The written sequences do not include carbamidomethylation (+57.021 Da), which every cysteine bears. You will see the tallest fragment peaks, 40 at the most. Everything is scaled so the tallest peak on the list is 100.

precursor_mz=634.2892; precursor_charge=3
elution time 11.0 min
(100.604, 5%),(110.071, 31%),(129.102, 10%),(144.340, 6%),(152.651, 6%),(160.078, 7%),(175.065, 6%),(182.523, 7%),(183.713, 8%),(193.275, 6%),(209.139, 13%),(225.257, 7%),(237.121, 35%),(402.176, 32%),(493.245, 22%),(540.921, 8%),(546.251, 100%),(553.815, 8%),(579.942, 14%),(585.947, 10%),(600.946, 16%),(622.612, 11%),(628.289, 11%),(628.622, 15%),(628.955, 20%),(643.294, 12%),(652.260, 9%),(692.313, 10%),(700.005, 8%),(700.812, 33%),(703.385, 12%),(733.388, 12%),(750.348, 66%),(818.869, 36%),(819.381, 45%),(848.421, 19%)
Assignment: TYHVDANDHDQSRKSQ - high, 90%
Mods: none; Formula: C77H117N27O30; Calculated monoisotopic mass: 1899.8460 Da; Intensity explained: 66%; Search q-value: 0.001; Protein: Semenogelin-1 (SEMG1, P04279); Position in protein: 68-83; Protein's organism: Homo sapiens; Neutral mass: 1899.846 Da; Specificity: one end was not made by the enzyme; Stretches of unproven order: T1-Y2, A6-D8, Q11-Q16
Assignments: imm. H = 110.071, a2 = 237.121, b3 = 402.176, y8++ = 493.245, y14+++ = 546.251, prec-H2O+++ = 628.289, prec-NH3+++ = 628.622, prec-NH3+++ 13C = 628.955, y11++ = 643.294, y12++ = 700.812, y6 = 733.388, y13++ = 750.348, y14++ = 818.869, y7 = 848.421

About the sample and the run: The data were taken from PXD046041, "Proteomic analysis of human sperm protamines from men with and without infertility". The sample analysed here came from Homo sapiens. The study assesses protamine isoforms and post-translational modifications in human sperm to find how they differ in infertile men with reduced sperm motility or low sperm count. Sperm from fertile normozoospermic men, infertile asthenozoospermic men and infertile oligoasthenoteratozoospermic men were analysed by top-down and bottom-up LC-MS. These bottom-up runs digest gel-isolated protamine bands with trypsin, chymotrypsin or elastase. Sample conditions: material: sperm; extract: acid-extracted protamines, gel bands of protamine 1 and 2. The digestion used chymotrypsin. Mass spectrometer used: Orbitrap Fusion Lumos.